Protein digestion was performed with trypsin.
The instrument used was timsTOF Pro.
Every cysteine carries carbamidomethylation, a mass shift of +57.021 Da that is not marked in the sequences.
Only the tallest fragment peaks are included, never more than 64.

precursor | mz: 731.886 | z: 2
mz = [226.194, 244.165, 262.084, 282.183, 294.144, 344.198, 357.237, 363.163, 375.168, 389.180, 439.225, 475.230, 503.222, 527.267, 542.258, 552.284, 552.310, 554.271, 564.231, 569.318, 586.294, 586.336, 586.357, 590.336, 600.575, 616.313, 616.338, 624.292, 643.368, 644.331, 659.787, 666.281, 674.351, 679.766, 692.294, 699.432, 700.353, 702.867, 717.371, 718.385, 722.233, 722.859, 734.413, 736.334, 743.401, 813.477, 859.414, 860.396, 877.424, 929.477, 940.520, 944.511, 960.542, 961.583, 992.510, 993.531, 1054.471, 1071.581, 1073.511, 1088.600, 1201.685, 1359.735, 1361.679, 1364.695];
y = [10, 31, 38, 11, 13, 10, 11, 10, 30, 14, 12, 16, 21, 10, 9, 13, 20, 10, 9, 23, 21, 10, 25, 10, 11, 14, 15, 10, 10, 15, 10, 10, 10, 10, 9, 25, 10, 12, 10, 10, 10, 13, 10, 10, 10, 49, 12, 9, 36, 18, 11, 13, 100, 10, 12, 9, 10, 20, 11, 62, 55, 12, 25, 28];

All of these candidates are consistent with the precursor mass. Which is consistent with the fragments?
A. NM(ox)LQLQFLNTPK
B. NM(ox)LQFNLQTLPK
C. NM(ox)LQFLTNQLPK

Chosen: B (NM(ox)LQFNLQTLPK).

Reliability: 99%
Peaks accounted for: 244.17 [y2] | 586.36 [y5] | 699.43 [y6] | 813.48 [y7] | 960.54 [y8] | 1088.60 [y9] | 1201.69 [y10] | 262.08 [b2] | 375.17 [b3] | 503.22 [b4] | 877.42 [b7] | 569.32 [y5-NH3] | 1071.58 [y9-NH3] | 439.23 [b4-CH4SO] | 586.29 [b5-CH4SO] | 859.41 [b7-H2O] | 860.40 [b7-NH3] | 475.23 [a4] | 389.18 [M(ox)LQ internal]